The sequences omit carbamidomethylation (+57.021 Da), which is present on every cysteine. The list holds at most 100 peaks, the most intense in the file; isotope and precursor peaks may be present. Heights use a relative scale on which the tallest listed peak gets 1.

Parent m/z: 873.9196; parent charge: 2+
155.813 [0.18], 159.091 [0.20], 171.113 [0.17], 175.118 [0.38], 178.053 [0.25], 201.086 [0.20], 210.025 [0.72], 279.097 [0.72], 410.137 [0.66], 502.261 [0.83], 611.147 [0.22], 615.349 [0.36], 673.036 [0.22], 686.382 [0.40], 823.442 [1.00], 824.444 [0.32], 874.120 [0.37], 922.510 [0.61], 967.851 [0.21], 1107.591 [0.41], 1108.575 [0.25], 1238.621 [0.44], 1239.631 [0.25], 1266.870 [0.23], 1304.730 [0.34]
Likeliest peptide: YDMVMNAVHALPTER
Confidence in the match: 99%
Close rivals: none found
Modified residues: none | Molecular formula: C75H119N21O23S2 | Calculated monoisotopic mass: 1745.8229 Da | Intensity explained: 66% | Bond coverage: 10 of 14 | Source protein: G domain-containing protein (LtaPh_3527800, A0A640KT56) | Organism: Leishmania tarentolae | Neutral mass: 1745.825 Da | Residues whose order the peaks leave open: Y1-D2, N6-A7, P12-E14
What each peak is: 171.11 = int. AV, 175.12 = y1, 279.10 = b2, 410.14 = b3, 502.26 = y4, 615.35 = y5, 686.38 = y6, 823.44 = y7, 824.44 = y7 M+1, 922.51 = y8, 1107.59 = y10, 1238.62 = y11, 1239.63 = y11 M+1

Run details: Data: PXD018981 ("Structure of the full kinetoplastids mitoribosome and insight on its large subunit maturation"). Species listed for the study: Leishmania tarentolae and Trypanosoma cruzi cruzi. Proteins precipitated in cold ammonium acetate/methanol, digested with trypsin, analysed by nanoLC-MS/MS on a Q Exactive Plus with EASY-nanoLC 1000, label-free. Protease for the digest: trypsin. Ion dissociation was performed by HCD.